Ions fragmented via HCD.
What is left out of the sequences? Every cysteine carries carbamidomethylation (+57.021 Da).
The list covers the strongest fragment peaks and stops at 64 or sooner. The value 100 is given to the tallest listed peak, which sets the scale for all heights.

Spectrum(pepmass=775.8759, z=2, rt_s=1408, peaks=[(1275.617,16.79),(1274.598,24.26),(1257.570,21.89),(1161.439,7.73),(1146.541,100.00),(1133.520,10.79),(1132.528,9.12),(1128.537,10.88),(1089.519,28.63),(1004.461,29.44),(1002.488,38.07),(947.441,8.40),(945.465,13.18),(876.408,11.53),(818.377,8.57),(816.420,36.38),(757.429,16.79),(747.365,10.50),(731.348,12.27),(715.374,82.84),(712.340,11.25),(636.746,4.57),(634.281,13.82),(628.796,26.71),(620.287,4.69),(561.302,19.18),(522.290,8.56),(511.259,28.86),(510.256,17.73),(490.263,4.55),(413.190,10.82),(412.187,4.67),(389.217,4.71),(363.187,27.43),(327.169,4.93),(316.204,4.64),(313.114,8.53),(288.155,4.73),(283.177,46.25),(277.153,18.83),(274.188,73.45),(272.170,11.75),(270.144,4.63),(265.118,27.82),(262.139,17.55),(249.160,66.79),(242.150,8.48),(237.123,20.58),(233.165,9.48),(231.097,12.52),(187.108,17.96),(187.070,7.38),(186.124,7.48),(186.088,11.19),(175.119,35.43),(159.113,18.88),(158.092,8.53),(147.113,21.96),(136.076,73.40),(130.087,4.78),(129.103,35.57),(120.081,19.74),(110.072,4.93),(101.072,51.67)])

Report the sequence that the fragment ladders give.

The precursor at m/z 775.8759, charge 2+, has a neutral mass of 1549.737 Da.

y fragments, read from the C-terminus, starting with one water and one proton (19.018):
y1 175.119: +156.101 = R
y2 274.188: +99.069 = V
y3 389.217: +115.029 = D
y4 490.263: +101.046 = T
y6 715.374: +225.111 = a gap, perhaps P + Q
y7 816.420: +101.046 = T
y8 945.465: +129.045 = E
y9 1002.488: +57.023 = G
y10 1089.519: +87.031 = S
y11 1146.541: +57.022 = G
y12 1274.598: +128.057 = Q
Between the last y ion and the whole peptide (MH+): 276.15 = a gap, perhaps L/I + Y

Putting the steps together: [gap 276.15]QGSGET[gap 225.111]TDVR. This is not a full sequence.

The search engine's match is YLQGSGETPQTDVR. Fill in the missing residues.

The gap of 276.15 is YL, calculated 276.147.
The gap of 225.111 is PQ, calculated 225.111.
Total: 1549.737 Da calculated, 1549.737 Da from the precursor.

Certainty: high, 99%
Identified fragments: 101.072 (Q immonium), 136.076 (Y immonium), 158.092 (y1-NH3), 175.119 (y1), 186.088 (QG internal), 187.070 (GE internal), 231.097 (ET internal), 242.150 (LQ internal), 249.160 (a2), 274.188 (y2), 277.153 (b2), 327.169 (TPQ internal), 389.217 (y3), 490.263 (y4), 628.796 (y12-H2O^2), 715.374 (y6), 816.420 (y7), 945.465 (y8), 1002.488 (y9), 1089.519 (y10), 1128.537 (y11-H2O), 1146.541 (y11), 1257.570 (y12-NH3), 1274.598 (y12)